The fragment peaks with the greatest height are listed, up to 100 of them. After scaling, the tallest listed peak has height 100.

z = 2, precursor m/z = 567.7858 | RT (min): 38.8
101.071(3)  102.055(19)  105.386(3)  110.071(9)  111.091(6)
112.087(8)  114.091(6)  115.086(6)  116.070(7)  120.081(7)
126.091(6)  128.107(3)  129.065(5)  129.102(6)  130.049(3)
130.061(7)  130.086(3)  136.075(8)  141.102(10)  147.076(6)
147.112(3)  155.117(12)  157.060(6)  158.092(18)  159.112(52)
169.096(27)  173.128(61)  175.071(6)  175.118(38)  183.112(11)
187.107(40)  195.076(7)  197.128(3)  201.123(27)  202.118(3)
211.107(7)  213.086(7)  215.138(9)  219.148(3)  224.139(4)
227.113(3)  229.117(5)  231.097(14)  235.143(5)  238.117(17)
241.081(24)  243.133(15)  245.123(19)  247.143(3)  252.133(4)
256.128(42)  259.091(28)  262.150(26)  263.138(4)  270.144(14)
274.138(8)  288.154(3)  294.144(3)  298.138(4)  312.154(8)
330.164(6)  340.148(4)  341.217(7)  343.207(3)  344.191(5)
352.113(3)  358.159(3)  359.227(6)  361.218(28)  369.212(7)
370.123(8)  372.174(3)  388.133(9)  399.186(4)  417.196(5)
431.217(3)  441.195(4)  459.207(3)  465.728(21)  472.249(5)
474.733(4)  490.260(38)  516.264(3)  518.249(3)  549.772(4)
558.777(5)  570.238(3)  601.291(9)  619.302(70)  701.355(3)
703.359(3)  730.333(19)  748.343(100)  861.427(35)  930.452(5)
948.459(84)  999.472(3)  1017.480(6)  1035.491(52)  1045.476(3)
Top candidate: VSSLEEEVSR, firm, 99%
Chemical formula: C46H79N13O20
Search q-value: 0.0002
Observed mass: 1133.557 Da
Residues whose order the peaks leave open: none
Assignments: y1 = 175.118; y2 = 262.150; y3 = 361.218; y4 = 490.260; y5 = 619.302; y6 = 748.343; y7 = 861.427; y7^2+ = 431.217; y8 = 948.459; y8^2+ = 474.733; y9 = 1035.491; y9^2+ = 518.249; b2 = 187.107; b3 = 274.138; b5 = 516.264; y1-17 = 158.092; y2-17 = 245.123; y3-18 = 343.207; y3-17 = 344.191; y4-18 = 472.249; y5-18 = 601.291; y6-18 = 730.333; y8-18 = 930.452; y8-18^2+ = 465.728; y9-18 = 1017.480; b2-18 = 169.096; b3-18 = 256.128; b4-18 = 369.212; a2 = 159.112; precursor-18^2+ = 558.777; int(SS-28) = 147.076; int(SS-18) = 157.060; int(SL-28) = 173.128; int(SS) = 175.071; int(SL-18) = 183.112; int(SL) = 201.123; int(EV-18) = 211.107; int(LE-28) = 215.138; int(EV) = 229.117; int(EE-28) = 231.097; int(EE-18) = 241.081; int(LE) = 243.133; int(EE) = 259.091; int(SSL-18) = 270.144; int(SSL) = 288.154; int(SLE-18) = 312.154; int(SLE) = 330.164; int(EEV-18) = 340.148; int(EEV) = 358.159; int(EEE-18) = 370.123; int(LEE) = 372.174; int(EEE) = 388.133; int(SSLE) = 417.196; int(SLEE) = 459.207; imm E = 102.055; imm R-17 = 112.087

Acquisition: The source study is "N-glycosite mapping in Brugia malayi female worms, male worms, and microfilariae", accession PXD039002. Species of origin: Brugia malayi. Sample details: material: microfilariae; time: microfilariae; treatment: PNGase F deglycosylation in 18O water; extract: total tryptic peptides (no enrichment). enzyme=trypsin. Spectra from Q Exactive, fragmentation method HCD.